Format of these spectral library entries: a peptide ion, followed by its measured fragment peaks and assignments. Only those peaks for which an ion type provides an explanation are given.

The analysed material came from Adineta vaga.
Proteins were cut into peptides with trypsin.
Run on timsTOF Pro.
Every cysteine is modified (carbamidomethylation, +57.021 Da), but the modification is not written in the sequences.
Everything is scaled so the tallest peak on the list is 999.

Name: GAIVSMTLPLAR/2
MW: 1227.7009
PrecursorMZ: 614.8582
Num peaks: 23
229.127 14 y2-NH3
242.150 92 b3
313.223 23 a4
341.217 34 b4
439.266 53 y4-NH3
456.296 244 y4
531.295 12 a6
552.352 12 y5-NH3
559.294 23 b6
569.378 195 y5
605.856 13 prec-H2O++
642.326 12 b7-H2O
652.414 51 y6-H2O
660.341 18 b7
670.425 401 y6
773.416 14 b8
801.464 333 y7
852.469 12 b9-H2O
870.483 130 b9
888.496 999 y8
969.546 58 y9-H2O
987.564 331 y9
1100.665 15 y10
Probability: 0.99

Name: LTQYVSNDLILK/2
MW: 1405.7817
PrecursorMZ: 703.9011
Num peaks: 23
325.187 172 b3-H2O
343.198 77 b3
373.284 91 y3
393.177 121 internal-TQY
416.180 45 internal-VSND
478.265 53 a4
492.246 44 internal-TQYV
506.262 74 b4
587.323 178 b5-H2O
601.393 86 y5
605.325 61 b5
647.355 55 y11++
694.891 85 prec-H2O++
715.436 149 y6
802.469 999 y7
901.537 759 y8
921.435 78 b8
1034.516 44 b9
1064.600 737 y9
1174.649 473 y10-H2O
1175.637 67 y10-NH3
1192.656 156 y10
1293.702 137 y11
Probability: 0.99

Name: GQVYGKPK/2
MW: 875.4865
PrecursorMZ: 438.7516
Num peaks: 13
244.167 289 y2
283.176 24 internal-GKP
285.157 83 b3
296.677 14 y5++
349.187 285 internal-YGK
372.262 102 y3
411.273 23 y4-H2O
429.283 435 y4
446.243 52 internal-YGKP
448.260 64 internal-VYGK
592.345 999 y5
691.415 872 y6
802.455 33 y7-NH3
Probability: 0.95